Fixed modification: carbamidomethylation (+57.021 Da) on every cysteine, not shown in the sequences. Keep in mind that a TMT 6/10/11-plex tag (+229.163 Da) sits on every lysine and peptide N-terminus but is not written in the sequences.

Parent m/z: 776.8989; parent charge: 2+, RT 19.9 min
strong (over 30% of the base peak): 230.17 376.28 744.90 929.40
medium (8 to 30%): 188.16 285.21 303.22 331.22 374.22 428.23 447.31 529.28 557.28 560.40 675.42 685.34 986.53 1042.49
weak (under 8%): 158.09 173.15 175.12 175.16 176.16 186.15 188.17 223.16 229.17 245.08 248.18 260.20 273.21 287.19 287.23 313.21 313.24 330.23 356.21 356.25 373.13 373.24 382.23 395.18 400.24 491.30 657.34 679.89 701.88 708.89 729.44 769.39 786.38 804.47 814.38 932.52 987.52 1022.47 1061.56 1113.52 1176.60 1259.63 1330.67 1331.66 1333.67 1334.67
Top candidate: M(ox)DEQEDLAK
Assignment confidence: confident
Calculated monoisotopic mass: 1551.7856 Da
Precursor mass error: -1.5 ppm
Intensity explained: 62%
Bond coverage: 8 of 8
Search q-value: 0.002
Observed mass: 1551.783 Da
Fragment matches:
* 230.17 = whole tag
* 376.28 = y1
* 428.23 = b2-CH4SO
* 447.31 = y2
* 557.28 = b3-CH4SO
* 560.40 = y3
* 675.42 = y4
* 685.34 = b4-CH4SO
* 744.90 = parent-CH4SO++
* 804.47 = y5
* 814.38 = b5-CH4SO
* 929.40 = b6-CH4SO
* 932.52 = y6
* 1042.49 = b7-CH4SO
* 1061.56 = y7
* 1113.52 = b8-CH4SO
* 1176.60 = y8

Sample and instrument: Sampled organism(s): Rattus norvegicus. The sample: material: whole brain. enzyme=trypsin. MS instrument: Orbitrap Fusion | fragmentation: HCD.